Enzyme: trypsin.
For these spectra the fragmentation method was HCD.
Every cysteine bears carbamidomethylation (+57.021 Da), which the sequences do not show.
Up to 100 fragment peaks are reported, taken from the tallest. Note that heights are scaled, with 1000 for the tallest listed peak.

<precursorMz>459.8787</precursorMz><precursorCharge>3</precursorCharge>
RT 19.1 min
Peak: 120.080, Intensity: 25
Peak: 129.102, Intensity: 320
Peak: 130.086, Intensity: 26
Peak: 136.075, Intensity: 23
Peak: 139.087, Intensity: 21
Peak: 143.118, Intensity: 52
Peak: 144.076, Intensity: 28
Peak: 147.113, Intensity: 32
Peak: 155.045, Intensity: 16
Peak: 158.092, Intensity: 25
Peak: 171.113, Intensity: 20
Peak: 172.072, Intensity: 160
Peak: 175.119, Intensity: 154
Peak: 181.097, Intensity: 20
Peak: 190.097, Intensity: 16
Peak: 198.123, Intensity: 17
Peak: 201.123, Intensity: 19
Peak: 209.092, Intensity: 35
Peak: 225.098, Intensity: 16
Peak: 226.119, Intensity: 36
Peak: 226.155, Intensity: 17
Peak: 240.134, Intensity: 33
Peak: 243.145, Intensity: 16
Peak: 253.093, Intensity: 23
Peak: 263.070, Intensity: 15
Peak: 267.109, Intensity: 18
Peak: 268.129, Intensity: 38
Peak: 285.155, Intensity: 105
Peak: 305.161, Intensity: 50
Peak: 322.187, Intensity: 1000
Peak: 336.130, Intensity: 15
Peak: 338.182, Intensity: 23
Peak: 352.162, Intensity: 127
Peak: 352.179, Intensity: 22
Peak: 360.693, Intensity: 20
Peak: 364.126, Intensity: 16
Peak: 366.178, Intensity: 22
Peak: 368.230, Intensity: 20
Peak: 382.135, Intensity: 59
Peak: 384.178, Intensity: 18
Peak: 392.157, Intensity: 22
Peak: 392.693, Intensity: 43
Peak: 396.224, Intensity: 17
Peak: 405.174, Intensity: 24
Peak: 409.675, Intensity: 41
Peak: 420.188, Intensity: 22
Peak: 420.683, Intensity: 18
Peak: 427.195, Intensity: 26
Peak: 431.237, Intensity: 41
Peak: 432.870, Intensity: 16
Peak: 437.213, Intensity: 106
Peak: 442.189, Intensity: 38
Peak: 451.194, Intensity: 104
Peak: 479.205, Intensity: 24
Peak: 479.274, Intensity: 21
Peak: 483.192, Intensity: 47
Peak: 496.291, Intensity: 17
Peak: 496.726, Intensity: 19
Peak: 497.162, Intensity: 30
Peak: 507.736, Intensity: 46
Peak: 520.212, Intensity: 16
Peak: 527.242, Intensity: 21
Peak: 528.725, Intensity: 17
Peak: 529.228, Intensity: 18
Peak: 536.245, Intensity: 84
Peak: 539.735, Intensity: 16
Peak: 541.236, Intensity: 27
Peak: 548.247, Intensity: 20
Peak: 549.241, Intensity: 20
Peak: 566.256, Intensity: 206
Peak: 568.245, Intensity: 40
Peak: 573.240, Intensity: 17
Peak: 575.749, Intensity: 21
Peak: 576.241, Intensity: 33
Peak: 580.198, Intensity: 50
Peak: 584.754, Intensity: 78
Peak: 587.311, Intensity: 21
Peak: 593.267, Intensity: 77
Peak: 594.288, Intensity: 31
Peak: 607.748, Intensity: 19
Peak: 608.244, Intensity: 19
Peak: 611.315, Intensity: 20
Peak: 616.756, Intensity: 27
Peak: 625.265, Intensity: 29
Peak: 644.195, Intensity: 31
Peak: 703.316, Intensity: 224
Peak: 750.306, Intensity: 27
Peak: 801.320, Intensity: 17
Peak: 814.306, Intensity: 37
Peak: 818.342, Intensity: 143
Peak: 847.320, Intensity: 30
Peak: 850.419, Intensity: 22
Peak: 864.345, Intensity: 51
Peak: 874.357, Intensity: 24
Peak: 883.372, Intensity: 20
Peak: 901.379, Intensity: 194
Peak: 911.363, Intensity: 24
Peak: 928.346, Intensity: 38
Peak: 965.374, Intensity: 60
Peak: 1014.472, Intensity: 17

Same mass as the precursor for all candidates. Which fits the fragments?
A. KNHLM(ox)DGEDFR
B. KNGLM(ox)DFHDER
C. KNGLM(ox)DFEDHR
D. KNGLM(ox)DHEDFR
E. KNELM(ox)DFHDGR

Answer: D
Matches (b and y ions) = 8 for A, 11 for B, 11 for C, 15 for D and 4 for E.

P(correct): 99%
Annotated peaks:
imm F 120.08
GL-CO internal 143.12
NG-CO internal 144.08
y1-NH3 158.09
GL internal 171.11
NG internal 172.07
y1 175.12
b4-H2O^2 198.12
DH-CO internal 225.10
b2-NH3 226.12
b2 243.15
DH internal 253.09
M(ox)D internal 263.07
HE internal 267.11
NGL internal 285.16
y2-NH3 305.16
y2 322.19
y5^2 352.16
DHE-H2O internal 364.13
DHE internal 382.14
b4-NH3 396.22
y6^2 409.68
y3-NH3 420.19
y3 437.21
y7-CH4SO^2 451.19
y7^2 483.19
b5-CH4SO 496.29
DHED internal 497.16
y8-CH4SO^2 507.74
b9-NH3^2 520.21
b9^2 528.73
b9^2 M+1 529.23
y9-CH4SO^2 536.25
y8^2 539.74
y4-H2O 548.25
y4 566.26
y9^2 568.25
y10-CH4SO^2 593.27
b6-CH4SO 611.32
y10-NH3^2 616.76
y10^2 625.27
y5 703.32
y6-NH3 801.32
y6 818.34
y7-CH4SO 901.38
y7 965.37